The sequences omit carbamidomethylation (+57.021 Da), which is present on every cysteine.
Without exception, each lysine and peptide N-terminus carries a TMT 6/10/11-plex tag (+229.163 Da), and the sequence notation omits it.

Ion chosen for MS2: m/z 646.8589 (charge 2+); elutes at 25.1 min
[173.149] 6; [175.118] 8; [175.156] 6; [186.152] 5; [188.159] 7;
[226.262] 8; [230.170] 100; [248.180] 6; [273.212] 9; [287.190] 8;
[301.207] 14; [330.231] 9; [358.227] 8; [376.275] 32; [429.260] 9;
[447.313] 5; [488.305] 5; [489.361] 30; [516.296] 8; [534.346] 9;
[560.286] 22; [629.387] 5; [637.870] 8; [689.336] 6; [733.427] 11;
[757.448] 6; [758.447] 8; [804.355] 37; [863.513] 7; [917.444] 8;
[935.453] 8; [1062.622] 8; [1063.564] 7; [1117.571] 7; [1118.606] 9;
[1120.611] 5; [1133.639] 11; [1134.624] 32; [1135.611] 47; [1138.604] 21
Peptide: GASDEDLK
Assignment confidence: tentative, 50%
Lower-ranked matches: GASDEDIK (tentative, 50%)
Precursor neutral mass: 1291.703 Da
Assignments for the leading candidate: 376.28 (y1); 489.36 (y2); 733.43 (y4); 287.19 (b1); 358.23 (b2); 560.29 (b4); 804.36 (b6); 917.44 (b7); 330.23 (a2); 230.17 (intact tag)

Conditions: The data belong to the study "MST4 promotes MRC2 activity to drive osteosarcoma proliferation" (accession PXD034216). The sample material stems from Homo sapiens. Conditions of this sample: strain: SaOS-2; material: osteosarcoma cells; tmt mix: MST4 overexpression and empty vector control, three replicates each. The enzyme used for digestion was trypsin. The mass spectrometer used was Orbitrap Fusion, with HCD as the fragmentation method.